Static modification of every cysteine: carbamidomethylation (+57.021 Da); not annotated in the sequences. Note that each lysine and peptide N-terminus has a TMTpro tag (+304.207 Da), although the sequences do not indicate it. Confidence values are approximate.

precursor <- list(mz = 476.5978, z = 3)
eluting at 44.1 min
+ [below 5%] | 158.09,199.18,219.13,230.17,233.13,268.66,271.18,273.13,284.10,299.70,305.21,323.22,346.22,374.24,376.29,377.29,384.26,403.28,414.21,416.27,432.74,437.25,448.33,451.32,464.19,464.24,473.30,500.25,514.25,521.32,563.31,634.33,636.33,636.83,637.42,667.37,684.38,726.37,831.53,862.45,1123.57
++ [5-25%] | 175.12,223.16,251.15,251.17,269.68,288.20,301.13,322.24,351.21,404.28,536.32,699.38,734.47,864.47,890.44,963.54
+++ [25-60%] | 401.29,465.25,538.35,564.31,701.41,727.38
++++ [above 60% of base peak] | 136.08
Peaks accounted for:
175.12 y1 +R
288.20 y2 +L
401.29 y3 +I
538.35 y4 +H
269.68 y4^2+
701.41 y5 +Y
351.21 y5^2+
864.47 y6 +Y
432.74 y6^2+
963.54 y7 +V
465.25 b1 +C
564.31 b2 +V
727.38 b3 +Y
890.44 b4 +Y
514.25 b5^2+ +H
158.09 y1-NH3
271.18 y2-NH3
384.26 y3-NH3
521.32 y4-NH3
684.38 y5-NH3
437.25 a1
536.32 a2
699.38 a3
862.45 a4
223.16 internal-HI-CO
251.15 internal-HI
273.13 internal-YH-CO
301.13 internal-YH
414.21 internal-YHI
464.19 internal-YYH
136.08 immonium Y
305.21 cleaved tag
Best candidate: CVYYHILR (99%)
Elemental formula: C60[13C]7H103N15[15N]2O15S; Calculated monoisotopic mass: 1426.7716 Da; Error: -0.0 ppm; Explained intensity: 83%; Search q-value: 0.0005; Protein match: Evolutionarily conserved signaling intermediate in Toll pathway, mitochondrial (Ecsit, Q9QZH6); Protein's organism: Mus musculus; Order not fixed by the main ion series: none

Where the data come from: The analysed material came from Mus musculus. Streptavidin bead enrichment of biotinylated proteins, on-bead trypsin digestion, TMTpro labelling, pooling, high-pH reversed-phase fractionation (6 or 12 fractions); nanoLC on Accucore C18 with FAIMS on Orbitrap Exploris 480 or Ascend, HCD MS2. Conditions of this sample: extract: streptavidin-enriched biotinylated proteins; fraction: fraction 9. Proteins were proteolysed with trypsin. Fragmentation mode: HCD.